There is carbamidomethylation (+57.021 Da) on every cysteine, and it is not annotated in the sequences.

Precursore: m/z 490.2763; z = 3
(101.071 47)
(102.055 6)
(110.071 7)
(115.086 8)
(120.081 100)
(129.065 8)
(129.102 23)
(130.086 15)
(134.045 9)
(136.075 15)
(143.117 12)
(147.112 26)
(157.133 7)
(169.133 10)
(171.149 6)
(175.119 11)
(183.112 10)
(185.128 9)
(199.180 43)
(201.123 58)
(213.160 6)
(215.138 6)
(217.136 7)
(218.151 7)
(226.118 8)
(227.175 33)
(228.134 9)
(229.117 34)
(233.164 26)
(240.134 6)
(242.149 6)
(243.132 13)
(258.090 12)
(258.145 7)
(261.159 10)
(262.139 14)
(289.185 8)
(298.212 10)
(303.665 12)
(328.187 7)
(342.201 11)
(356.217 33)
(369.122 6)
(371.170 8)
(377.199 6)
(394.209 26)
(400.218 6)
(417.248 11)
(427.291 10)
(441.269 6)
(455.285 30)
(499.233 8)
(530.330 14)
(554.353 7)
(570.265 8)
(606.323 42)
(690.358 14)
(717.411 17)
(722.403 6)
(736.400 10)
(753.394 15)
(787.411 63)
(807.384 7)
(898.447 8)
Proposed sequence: LLEVVQPCLQAAK - firm
Molecular formula: C65H113N17O19S; Precursor mass error: -3.3 ppm; Intensity explained: 51%; Protein match: E3 ubiquitin-protein ligase HUWE1 (HUWE1, Q7Z6Z7); Residues: 1560-1572; Protein's organism: Homo sapiens; Stretches of unproven order: none
Fragment matches: 101.071 (Imm-Q); 102.055 (Imm-E); 129.102 (y1-H2O); 130.086 (y1-NH3); 147.112 (y1); 199.180 (a2); 201.123 (y2-NH3); 218.151 (y2); 227.175 (b2); 289.185 (y3); 328.187 (internal EVV); 342.201 (internal LEV); 356.217 (b3); 394.209 (y7^2+); 400.218 (y4-NH3); 417.248 (y4); 427.291 (a4); 441.269 (internal LEVV); 455.285 (b4); 499.233 (internal QPCL); 530.330 (y5); 554.353 (b5); 570.265 (internal PCLQA); 690.358 (y6); 787.411 (y7); 898.447 (y8-NH3)

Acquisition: The sample comes from Homo sapiens. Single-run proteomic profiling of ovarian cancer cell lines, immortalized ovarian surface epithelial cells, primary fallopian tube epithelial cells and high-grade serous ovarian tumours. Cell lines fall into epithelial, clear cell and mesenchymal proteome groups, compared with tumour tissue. Experimental condition: material: cell line; strain: PEO4. Protein cleavage by trypsin. Fragmented using HCD.